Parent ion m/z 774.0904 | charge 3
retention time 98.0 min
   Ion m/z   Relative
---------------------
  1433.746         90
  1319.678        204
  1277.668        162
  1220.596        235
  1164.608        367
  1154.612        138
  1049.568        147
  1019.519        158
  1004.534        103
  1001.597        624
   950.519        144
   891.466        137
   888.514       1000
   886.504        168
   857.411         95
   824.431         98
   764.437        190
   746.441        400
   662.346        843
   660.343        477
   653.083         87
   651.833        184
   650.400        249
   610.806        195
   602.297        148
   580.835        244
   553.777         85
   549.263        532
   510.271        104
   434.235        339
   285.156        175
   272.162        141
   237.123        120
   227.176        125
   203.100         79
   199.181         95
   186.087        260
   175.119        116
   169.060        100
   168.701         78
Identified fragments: 175.119 y_1; 434.235 y_4; 549.263 y_5; 662.346 y_6; 888.514 y_8; 1001.597 y_9; 186.087 b_2; 285.156 b_3; 891.466 b_8; 1019.519 b_9; 510.271 b_9++; 553.777 b_10++; 1220.596 b_11; 610.806 b_11++; 1319.678 b_12; 660.343 b_12++; 886.504 b_16++; 169.060 b_2-NH3; 602.297 b_11-NH3++; 651.833 b_12-NH3++; 199.181 int IL-CO; 203.100 int TT; 227.176 int IL
Sequence: GQVVLHEQQSNVILLLDTTGR [0.99]
Mods: none
Molecular formula: C100H170N30O33
Calculated monoisotopic mass: 2319.2547 Da
Mass error: -2.3 ppm
Explained intensity: 69%
Taxon: Homo sapiens
Precursor neutral mass: 2319.249 Da

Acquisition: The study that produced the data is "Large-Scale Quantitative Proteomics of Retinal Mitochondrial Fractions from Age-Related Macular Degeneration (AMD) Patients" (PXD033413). Biological source: Homo sapiens. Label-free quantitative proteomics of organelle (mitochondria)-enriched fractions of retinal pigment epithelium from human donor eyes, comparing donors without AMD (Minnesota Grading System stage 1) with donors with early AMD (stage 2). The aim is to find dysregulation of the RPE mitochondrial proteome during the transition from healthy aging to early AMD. RPE pellets freeze/thawed, differential centrifugation to organelle-enriched fraction; surfactant cocktail extraction, precipitation, on-pellet tryptic digestion; nano-LC (65 cm C18, 180 min) Orbitrap Fusion Lumos DDA, HCD, 240k MS1 (IonStar label-free). Recorded for this sample: material: retinal pigment epithelium, organelle-enriched fraction; clinical group: early AMD (Minnesota Grading System stage 2). Digestion enzyme: trypsin. The peptides were measured on Orbitrap Fusion Lumos.